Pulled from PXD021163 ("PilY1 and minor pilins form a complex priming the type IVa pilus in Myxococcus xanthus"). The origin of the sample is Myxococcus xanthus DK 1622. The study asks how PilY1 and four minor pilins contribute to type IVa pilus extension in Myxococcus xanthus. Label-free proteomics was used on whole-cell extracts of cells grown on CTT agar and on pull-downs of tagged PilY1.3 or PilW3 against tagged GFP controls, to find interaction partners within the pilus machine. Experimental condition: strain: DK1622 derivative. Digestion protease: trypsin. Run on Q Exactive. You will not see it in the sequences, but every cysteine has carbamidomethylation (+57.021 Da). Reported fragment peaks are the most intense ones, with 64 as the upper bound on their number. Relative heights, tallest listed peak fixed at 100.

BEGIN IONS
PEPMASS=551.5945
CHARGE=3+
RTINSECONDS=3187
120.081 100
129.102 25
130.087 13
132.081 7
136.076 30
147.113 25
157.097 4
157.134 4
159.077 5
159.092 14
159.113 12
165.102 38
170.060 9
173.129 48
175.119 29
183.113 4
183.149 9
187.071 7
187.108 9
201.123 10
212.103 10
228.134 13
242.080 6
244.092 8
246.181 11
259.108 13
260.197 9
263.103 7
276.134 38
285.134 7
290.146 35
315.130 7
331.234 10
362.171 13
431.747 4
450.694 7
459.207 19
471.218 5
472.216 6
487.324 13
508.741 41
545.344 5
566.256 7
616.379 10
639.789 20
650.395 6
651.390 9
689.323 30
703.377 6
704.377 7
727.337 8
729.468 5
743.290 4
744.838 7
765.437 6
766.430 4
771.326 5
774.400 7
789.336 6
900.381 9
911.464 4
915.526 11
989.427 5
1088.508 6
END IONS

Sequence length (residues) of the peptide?
14 residues.

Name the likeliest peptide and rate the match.
1. FQVFDVPGSDRDDR (99%)

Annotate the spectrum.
[(120.081, "imm F"), (175.119, "y1"), (228.134, "int. QV"), (259.108, "b2-NH3"), (263.103, "int. FD"), (276.134, "b2"), (290.146, "y2"), (362.171, "int. VFD"), (450.694, "y8-NH3 2+"), (459.207, "y8 2+"), (508.741, "y9 2+"), (566.256, "y10 2+"), (639.789, "y11 2+"), (689.323, "y12 2+"), (744.838, "y13-NH3 2+"), (900.381, "y8-NH3")]